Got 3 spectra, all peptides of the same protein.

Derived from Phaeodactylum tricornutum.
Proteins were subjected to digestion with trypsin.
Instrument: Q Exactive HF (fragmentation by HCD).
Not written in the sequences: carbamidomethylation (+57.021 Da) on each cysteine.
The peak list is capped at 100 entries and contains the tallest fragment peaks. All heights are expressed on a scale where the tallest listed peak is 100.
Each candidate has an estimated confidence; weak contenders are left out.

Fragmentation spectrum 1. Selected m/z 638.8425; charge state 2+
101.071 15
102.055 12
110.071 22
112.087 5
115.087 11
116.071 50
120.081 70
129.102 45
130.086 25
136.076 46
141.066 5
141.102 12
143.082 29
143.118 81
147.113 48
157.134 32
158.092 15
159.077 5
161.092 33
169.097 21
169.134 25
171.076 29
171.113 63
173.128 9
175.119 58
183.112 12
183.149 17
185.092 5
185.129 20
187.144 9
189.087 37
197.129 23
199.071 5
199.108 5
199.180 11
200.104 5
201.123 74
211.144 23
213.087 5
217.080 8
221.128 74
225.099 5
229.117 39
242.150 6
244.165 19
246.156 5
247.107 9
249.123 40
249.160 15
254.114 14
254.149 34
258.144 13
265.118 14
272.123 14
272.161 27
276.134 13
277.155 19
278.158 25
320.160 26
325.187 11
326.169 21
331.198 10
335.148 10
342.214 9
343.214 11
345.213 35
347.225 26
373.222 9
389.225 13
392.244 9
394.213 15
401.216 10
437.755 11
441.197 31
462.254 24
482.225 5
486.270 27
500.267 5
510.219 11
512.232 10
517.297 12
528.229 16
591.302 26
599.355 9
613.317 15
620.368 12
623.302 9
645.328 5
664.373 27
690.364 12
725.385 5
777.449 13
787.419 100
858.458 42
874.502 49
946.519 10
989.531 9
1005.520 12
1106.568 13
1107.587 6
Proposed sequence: AVTFAPVEDSLK [almost certain]
Matched peaks: y(1) 147.11, y(3) 347.23, y(4) 462.25, y(5) 591.30, y(6) 690.36, y(7) 787.42, y(7)(2+) 394.21, y(8) 858.46, y(9) 1005.52, y(10) 1106.57, b(2) 171.11, b(3) 272.16, y(1)-18 129.10, y(1)-17 130.09, b(3)-18 254.15, b(4)-18 401.22, a(2) 143.12, a(3) 244.17, TFA internal 320.16, PVE internal 326.17, PVED internal 441.20, PVEDS internal 528.23, imm(E) 102.06, imm(F) 120.08

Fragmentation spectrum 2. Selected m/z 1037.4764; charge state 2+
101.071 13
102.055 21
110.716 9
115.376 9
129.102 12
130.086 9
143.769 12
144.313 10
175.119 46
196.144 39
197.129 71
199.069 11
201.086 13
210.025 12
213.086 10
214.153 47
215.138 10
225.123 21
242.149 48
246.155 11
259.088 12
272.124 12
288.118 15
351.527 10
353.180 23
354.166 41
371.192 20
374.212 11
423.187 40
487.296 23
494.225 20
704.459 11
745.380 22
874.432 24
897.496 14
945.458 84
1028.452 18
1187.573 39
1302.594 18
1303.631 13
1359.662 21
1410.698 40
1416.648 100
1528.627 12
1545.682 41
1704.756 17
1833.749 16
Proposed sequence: QLESAEGGDEIAEEELQAR [highly likely]
Matched peaks: y(1) 175.12, y(2) 246.16, y(3) 374.21, y(4) 487.30, y(6) 745.38, y(7) 874.43, y(8) 945.46, y(10) 1187.57, y(11) 1302.59, y(13) 1416.65, y(14) 1545.68, b(2) 242.15, b(3) 371.19, b(2)-17 225.12, b(3)-18 353.18, b(3)-17 354.17, a(1) 101.07, a(2) 214.15, prec-18(2+) 1028.45, AE internal 201.09, ESA internal 288.12, imm(E) 102.06

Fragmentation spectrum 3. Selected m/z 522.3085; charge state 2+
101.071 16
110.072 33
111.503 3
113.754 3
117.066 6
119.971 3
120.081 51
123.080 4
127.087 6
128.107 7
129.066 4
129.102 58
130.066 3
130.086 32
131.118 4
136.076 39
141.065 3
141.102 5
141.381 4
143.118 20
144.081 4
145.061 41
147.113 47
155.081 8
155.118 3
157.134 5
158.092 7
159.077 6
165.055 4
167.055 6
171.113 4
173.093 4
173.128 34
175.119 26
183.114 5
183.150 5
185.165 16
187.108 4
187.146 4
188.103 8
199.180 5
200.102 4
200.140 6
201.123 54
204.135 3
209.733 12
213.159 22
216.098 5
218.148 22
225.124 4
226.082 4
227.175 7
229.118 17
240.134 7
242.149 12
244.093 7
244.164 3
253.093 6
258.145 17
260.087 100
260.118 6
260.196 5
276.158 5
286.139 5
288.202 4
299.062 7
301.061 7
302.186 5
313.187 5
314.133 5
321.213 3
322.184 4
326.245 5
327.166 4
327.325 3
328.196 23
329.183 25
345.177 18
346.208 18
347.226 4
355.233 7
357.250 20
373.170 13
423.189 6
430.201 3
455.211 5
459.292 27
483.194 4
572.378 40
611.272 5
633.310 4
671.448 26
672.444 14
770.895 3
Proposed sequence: SGDLVLLQAK [almost certain]
Matched peaks: y(1) 147.11, y(2) 218.15, y(3) 346.21, y(4) 459.29, y(5) 572.38, y(6) 671.45, b(2) 145.06, b(3) 260.09, b(4) 373.17, y(1)-18 129.10, y(1)-17 130.09, y(2)-18 200.14, y(2)-17 201.12, y(3)-18 328.20, y(3)-17 329.18, a(2) 117.07, a(4) 345.18, GDL internal 286.14, LQA internal 313.19, LVL internal 326.25, LLQ internal 355.23, imm(Q) 101.07

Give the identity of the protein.
Uncharacterized protein (PTTT1_LOCUS46537, A0A8J9X827).

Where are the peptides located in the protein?
SGDLVLLQAK (17-26), AVTFAPVEDSLK (33-44), QLESAEGGDEIAEEELQAR (45-63).

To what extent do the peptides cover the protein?
The coverage comes to 41 of 113 residues, or 36%.